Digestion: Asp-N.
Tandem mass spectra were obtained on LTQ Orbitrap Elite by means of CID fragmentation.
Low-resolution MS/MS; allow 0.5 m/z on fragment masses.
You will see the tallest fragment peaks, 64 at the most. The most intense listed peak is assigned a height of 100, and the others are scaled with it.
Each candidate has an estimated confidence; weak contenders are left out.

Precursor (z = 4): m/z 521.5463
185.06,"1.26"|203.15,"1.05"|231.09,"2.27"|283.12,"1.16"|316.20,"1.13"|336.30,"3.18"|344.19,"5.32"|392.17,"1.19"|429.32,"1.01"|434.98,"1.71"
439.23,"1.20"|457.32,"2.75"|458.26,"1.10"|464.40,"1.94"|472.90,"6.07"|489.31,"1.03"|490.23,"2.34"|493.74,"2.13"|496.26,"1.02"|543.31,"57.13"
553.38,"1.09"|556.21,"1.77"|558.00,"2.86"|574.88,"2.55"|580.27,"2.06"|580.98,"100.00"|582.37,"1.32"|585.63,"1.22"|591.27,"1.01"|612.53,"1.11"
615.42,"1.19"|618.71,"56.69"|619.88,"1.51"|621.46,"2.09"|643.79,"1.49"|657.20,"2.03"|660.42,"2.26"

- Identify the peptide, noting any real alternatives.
  DDILVLLESEREARRLR
Estimated confidence: 0.99
Competing matches: none

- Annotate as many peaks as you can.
  y5^2+ at 336.30, y14^3+ at 580.98, y15^3+ at 618.71, b2 at 231.09, b3 at 344.19, b4 at 457.32, y8^2+ or y13^3+ at 543.31, b4 iso1 at 458.26

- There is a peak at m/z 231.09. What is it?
  Peak m/z 231.09 -> b2: the first 2 residues (DD), charge 1+.

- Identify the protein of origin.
  Small ribosomal subunit protein eS28A (rps2801, P0CT79), residues 52 to 68.

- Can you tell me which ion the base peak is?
  The identity of the m/z 580.98 peak is y14^3+: the last 14 residues (LVLLESEREARRLR), charge 3+.